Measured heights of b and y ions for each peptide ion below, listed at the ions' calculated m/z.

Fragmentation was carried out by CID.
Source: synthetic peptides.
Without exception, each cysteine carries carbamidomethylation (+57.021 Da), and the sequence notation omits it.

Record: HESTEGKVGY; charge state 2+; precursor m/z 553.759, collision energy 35
(182.0812,7.3) = y1,
(239.1026,16.5) = y2,
(267.1088,61.1) = b2,
(321.1299,0.6) = b6 2+,
(338.1711,10.5) = y3,
(354.1408,7.0) = b3,
(377.1925,0.3) = y7 2+,
(385.1774,6.1) = b7 2+,
(420.7085,15.2) = y8 2+,
(434.7116,60.3) = b8 2+,
(455.1885,2.7) = b4,
(463.2223,35.2) = b9 2+,
(466.2660,4.4) = y4,
(485.2298,0.9) = y9 2+,
(523.2875,24.3) = y5,
(584.2311,25.2) = b5,
(641.2526,14.7) = b6,
(652.3301,4.4) = y6,
(753.3777,12.0) = y7,
(769.3475,47.1) = b7,
(840.4098,100.0) = y8,
(868.4159,4.6) = b8,
(925.4374,2.2) = b9,
(969.4524,26.6) = y9

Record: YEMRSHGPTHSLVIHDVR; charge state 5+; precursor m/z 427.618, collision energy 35
(175.1190,7.0) = y1,
(176.0959,0.7) = y4 3+,
(195.1108,2.2) = y3 2+,
(213.7906,1.4) = y5 3+,
(246.8134,5.3) = y6 3+,
(263.6403,33.3) = y4 2+,
(274.1874,91.8) = y2,
(284.5081,2.7) = y7 3+,
(287.7939,0.5) = b7 3+,
(290.6310,4.0) = b4 2+,
(293.1132,50.7) = b2,
(313.5188,10.1) = y8 3+,
(320.1448,20.9) = b8 3+,
(320.1823,20.9) = y5 2+,
(334.1471,4.0) = b5 2+,
(353.8274,3.9) = b9 3+,
(359.2051,23.6) = y9 3+,
(369.7165,36.0) = y6 2+,
(389.2143,100.0) = y3,
(399.5137,44.3) = b10 3+,
(402.6765,39.6) = b6 2+,
(424.1537,0.5) = b3,
(428.5244,1.3) = b11 3+,
(431.1872,1.3) = b7 2+,
(444.2457,59.3) = y12 3+,
(466.2191,31.7) = b12 3+,
(469.7745,45.9) = y8 2+,
(479.7136,2.5) = b8 2+,
(499.2419,16.2) = b13 3+,
(518.9427,9.3) = y14 3+,
(526.2732,35.9) = y4,
(530.2375,16.4) = b9 2+,
(536.9366,4.3) = b14 3+,
(538.3040,14.6) = y9 2+,
(580.2548,5.5) = b4,
(588.8278,9.1) = y10 2+,
(598.7669,9.7) = b10 2+,
(637.3542,6.3) = y11 2+,
(639.3573,18.2) = y5,
(642.2830,6.3) = b11 2+,
(653.9880,6.0) = b17 3+,
(667.2868,8.5) = b5,
(698.8250,3.7) = b12 2+,
(734.3944,0.8) = y13 2+,
(738.4257,7.0) = y6,
(748.3592,11.1) = b13 2+,
(804.3458,1.9) = b6,
(851.5098,0.1) = y7,
(861.3672,0.4) = b7,
(938.5418,0.7) = y8,
(958.4200,0.3) = b8,
(1059.4677,0.3) = b9

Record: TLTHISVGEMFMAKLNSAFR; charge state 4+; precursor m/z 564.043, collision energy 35
(175.1190,2.8) = y1,
(197.1159,0.9) = y3 2+,
(215.1390,5.9) = b2,
(227.1264,4.0) = b4 2+,
(279.1643,4.2) = y7 3+,
(297.6534,1.6) = y5 2+,
(316.1867,1.2) = b3,
(322.1874,2.9) = y2,
(327.1845,2.5) = b6 2+,
(346.5235,3.3) = y9 3+,
(354.1954,2.6) = y6 2+,
(376.7187,2.2) = b7 2+,
(393.2245,3.2) = y3,
(395.5464,28.6) = y10 3+,
(405.2294,2.3) = b8 2+,
(418.2429,12.4) = y7 2+,
(439.2265,0.3) = y11 3+,
(453.2456,4.4) = b4,
(453.7614,37.4) = y8 2+,
(469.7507,11.7) = b9 2+,
(480.2565,5.3) = y4,
(482.2407,3.7) = y12 3+,
(501.2479,9.0) = y13 3+,
(516.2634,5.4) = b14 3+,
(519.2817,77.2) = y9 2+,
(534.2707,6.0) = y14 3+,
(535.2710,46.5) = b10 2+,
(591.9724,4.5) = b16 3+,
(592.8159,100.0) = y10 2+,
(600.9760,6.6) = y16 3+,
(608.8052,20.5) = b11 2+,
(653.3617,6.9) = b6,
(658.3361,25.3) = y11 2+,
(680.3449,55.6) = y18 3+,
(693.6849,1.5) = b19 3+,
(707.3835,23.9) = y6,
(709.8440,6.8) = b13 2+,
(722.8574,11.0) = y12 2+,
(751.3682,18.0) = y13 2+,
(752.4301,16.3) = b7,
(773.8915,4.9) = b14 2+,
(800.9023,2.7) = y14 2+,
(809.4516,6.4) = b8,
(830.4335,3.3) = b15 2+,
(835.4785,2.0) = y7,
(844.4184,2.3) = y15 2+,
(887.4550,0.8) = b16 2+,
(900.9604,2.6) = y16 2+,
(906.5156,1.0) = y8,
(930.9709,1.3) = b17 2+,
(938.4942,26.3) = b9,
(1020.0137,0.4) = y18 2+,
(1037.5560,0.1) = y9,
(1040.0237,0.2) = b19 2+,
(1069.5347,10.9) = b10,
(1216.6030,0.6) = b11,
(1418.6807,0.1) = b13

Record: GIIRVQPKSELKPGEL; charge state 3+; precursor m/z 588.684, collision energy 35
(171.1128,0.7) = b2,
(261.1445,0.5) = y2,
(270.1868,0.6) = b5 2+,
(272.1605,0.2) = y5 2+,
(284.1969,6.7) = b3,
(318.1660,0.8) = y3,
(334.2161,4.9) = b6 2+,
(382.7425,3.5) = b7 2+,
(393.2238,0.1) = y7 2+,
(415.2187,23.6) = y4,
(436.7398,0.9) = y8 2+,
(440.2980,6.9) = b4,
(446.7900,3.4) = b8 2+,
(490.3060,11.5) = b9 2+,
(500.7873,3.1) = y9 2+,
(539.3664,19.8) = b5,
(543.3137,8.3) = y5,
(549.3137,12.9) = y10 2+,
(554.8273,6.1) = b10 2+,
(611.3693,4.6) = b11 2+,
(613.3430,0.6) = y11 2+,
(656.3978,15.8) = y6,
(662.8772,1.1) = y12 2+,
(667.4250,100.0) = b6,
(675.4168,20.0) = b12 2+,
(740.9277,2.5) = y13 2+,
(752.4539,5.8) = b14 2+,
(764.4777,1.7) = b7,
(785.4404,11.8) = y7,
(797.4698,13.4) = y14 2+,
(816.9752,16.4) = b15 2+,
(872.4724,52.9) = y8,
(892.5727,10.0) = b8,
(979.6047,0.5) = b9,
(1000.5673,2.1) = y9,
(1097.6201,3.0) = y10,
(1108.6473,0.8) = b10,
(1221.7313,1.0) = b11,
(1324.7471,0.1) = y12,
(1349.8263,0.1) = b12

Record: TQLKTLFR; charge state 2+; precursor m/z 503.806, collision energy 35
(175.1190,4.7) = y1,
(230.1135,54.3) = b2,
(236.1499,0.1) = b4 2+,
(322.1874,8.2) = y2,
(332.7107,0.9) = y5 2+,
(343.1976,20.2) = b3,
(343.2158,20.2) = b6 2+,
(389.2527,7.7) = y6 2+,
(435.2714,13.8) = y3,
(453.2820,6.6) = y7 2+,
(471.2926,2.9) = b4,
(536.3191,59.9) = y4,
(572.3402,4.9) = b5,
(664.4141,64.8) = y5,
(685.4243,3.1) = b6,
(777.4981,100.0) = y6,
(832.4927,4.7) = b7,
(905.5567,0.2) = y7

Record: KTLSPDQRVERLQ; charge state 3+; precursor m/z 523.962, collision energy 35
(147.0764,0.1) = y1,
(208.6344,0.1) = y3 2+,
(230.1499,0.6) = b2,
(260.1605,0.8) = y2,
(264.1630,0.1) = b5 2+,
(273.1557,0.1) = y4 2+,
(321.6765,0.4) = b6 2+,
(343.2340,0.3) = b3,
(400.7405,0.5) = y6 2+,
(416.2616,1.1) = y3,
(430.2660,0.9) = b4,
(463.7563,0.3) = b8 2+,
(464.7698,100.0) = y7 2+,
(513.2905,0.7) = b9 2+,
(527.3188,0.1) = b5,
(545.3042,0.4) = y4,
(570.8096,3.8) = y9 2+,
(577.8118,0.3) = b10 2+,
(614.3256,5.6) = y10 2+,
(642.3457,31.0) = b6,
(644.3726,2.1) = y5,
(655.8624,6.1) = b11 2+,
(670.8677,25.6) = y11 2+,
(712.4044,29.8) = b12 2+,
(721.3915,72.3) = y12 2+,
(770.4043,0.1) = b7,
(800.4737,0.1) = y6,
(926.5054,0.1) = b8,
(928.5323,0.2) = y7,
(1025.5739,0.1) = b9,
(1043.5592,0.1) = y8

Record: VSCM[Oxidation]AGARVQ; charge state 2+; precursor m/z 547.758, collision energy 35
(187.1077,1.6) = b2,
(246.1448,16.2) = y2,
(301.1745,0.3) = y6 2+,
(347.1384,2.9) = b3,
(374.6922,3.3) = y7 2+,
(402.2459,48.5) = y3,
(425.1889,20.4) = b8 2+,
(454.7075,100.0) = y8 2+,
(473.2831,14.8) = y4,
(474.7231,30.4) = b9 2+,
(494.1738,13.1) = b4,
(498.2235,34.7) = y9 2+,
(530.3045,86.9) = y5,
(565.2109,11.6) = b5,
(601.3416,31.7) = y6,
(622.2324,6.0) = b6,
(693.2695,18.1) = b7,
(748.3770,22.1) = y7,
(849.3705,37.1) = b8,
(908.4077,8.1) = y8,
(948.4390,56.9) = b9,
(995.4397,2.3) = y9

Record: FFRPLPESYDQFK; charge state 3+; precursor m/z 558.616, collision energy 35
(226.1263,0.2) = b3 2+,
(269.1370,0.3) = y4 2+,
(274.6526,0.9) = b4 2+,
(294.1812,2.4) = y2,
(295.1441,5.2) = b2,
(331.1947,10.0) = b5 2+,
(350.6687,6.3) = y5 2+,
(379.7210,19.2) = b6 2+,
(394.1847,19.4) = y6 2+,
(422.2398,4.1) = y3,
(444.2423,35.4) = b7 2+,
(451.2452,11.2) = b3,
(458.7060,0.3) = y7 2+,
(487.7584,35.8) = b8 2+,
(507.2324,100.0) = y8 2+,
(537.2667,30.2) = y4,
(548.2980,4.2) = b4,
(563.7744,0.1) = y9 2+,
(569.2900,3.1) = b9 2+,
(612.3008,9.8) = y10 2+,
(626.8035,4.6) = b10 2+,
(661.3820,93.7) = b5,
(690.3513,29.1) = y11 2+,
(690.8328,29.1) = b11 2+,
(700.3301,27.2) = y5,
(764.3670,16.0) = b12 2+,
(787.3621,53.9) = y6,
(887.4774,13.9) = b7,
(916.4047,10.7) = y7,
(974.5094,4.3) = b8,
(1013.4575,6.4) = y8,
(1126.5415,0.1) = y9,
(1137.5728,0.1) = b9,
(1223.5942,0.1) = y10,
(1380.6583,0.1) = b11

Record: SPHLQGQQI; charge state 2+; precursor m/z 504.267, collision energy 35
(185.0921,0.5) = b2,
(218.1212,0.1) = b4 2+,
(260.1605,13.0) = y2,
(282.1505,0.1) = b5 2+,
(310.6612,0.3) = b6 2+,
(322.1510,2.8) = b3,
(374.6905,9.3) = b7 2+,
(388.2191,1.1) = y3,
(435.2350,6.6) = b4,
(438.7198,100.0) = b8 2+,
(445.2405,9.2) = y4,
(460.7511,0.4) = y8 2+,
(563.2936,26.2) = b5,
(573.2991,4.6) = y5,
(620.3151,3.8) = b6,
(686.3832,2.4) = y6,
(748.3737,33.5) = b7,
(823.4421,0.8) = y7,
(876.4323,14.4) = b8,
(920.4948,0.1) = y8

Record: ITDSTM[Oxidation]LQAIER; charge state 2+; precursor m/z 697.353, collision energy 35
(215.1390,7.4) = b2,
(304.1616,49.2) = y2,
(330.1660,9.1) = b3,
(365.2163,0.1) = y6 2+,
(417.1980,50.7) = b4,
(417.2456,50.7) = y3,
(438.7340,1.5) = y7 2+,
(488.2827,100.0) = y4,
(489.2579,22.9) = y8 2+,
(518.2457,5.8) = b5,
(532.7739,3.9) = y9 2+,
(590.2874,23.6) = y10 2+,
(616.3413,71.7) = y5,
(640.8112,35.3) = y11 2+,
(665.2811,44.8) = b6,
(729.4254,56.1) = y6,
(778.3651,15.4) = b7,
(876.4608,48.5) = y7,
(906.4237,28.8) = b8,
(977.4608,47.7) = b9,
(977.5084,47.7) = y8,
(1064.5405,26.7) = y9,
(1090.5449,22.2) = b10,
(1179.5674,49.3) = y10,
(1219.5875,10.7) = b11,
(1280.6151,3.9) = y11

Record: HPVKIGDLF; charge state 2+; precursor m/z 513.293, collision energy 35
(166.0863,9.9) = y1,
(235.1190,17.8) = b2,
(279.1703,5.3) = y2,
(288.1868,0.4) = b5 2+,
(334.1874,1.8) = b3,
(374.2110,4.8) = b7 2+,
(394.1973,1.1) = y3,
(396.2367,1.4) = y7 2+,
(430.7531,41.3) = b8 2+,
(444.7631,100.0) = y8 2+,
(451.2187,2.2) = y4,
(462.2823,1.4) = b4,
(564.3028,2.2) = y5,
(575.3664,1.7) = b5,
(632.3879,2.4) = b6,
(692.3978,5.8) = y6,
(747.4148,4.5) = b7,
(791.4662,16.6) = y7,
(860.4988,12.5) = b8,
(888.5189,51.2) = y8

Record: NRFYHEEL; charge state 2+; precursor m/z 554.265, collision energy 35
(261.1445,0.8) = y2,
(264.1266,0.1) = y4 2+,
(271.1513,2.1) = b2,
(291.1452,0.1) = b4 2+,
(345.6583,9.9) = y5 2+,
(359.6746,14.9) = b5 2+,
(390.1871,1.5) = y3,
(418.2197,2.1) = b3,
(419.1925,0.4) = y6 2+,
(424.1959,39.3) = b6 2+,
(488.7172,100.0) = b7 2+,
(527.2460,7.4) = y4,
(581.2831,12.8) = b4,
(690.3093,2.0) = y5,
(718.3420,25.9) = b5,
(837.3777,1.7) = y6,
(847.3846,10.6) = b6,
(976.4272,0.4) = b7,
(993.4789,0.1) = y7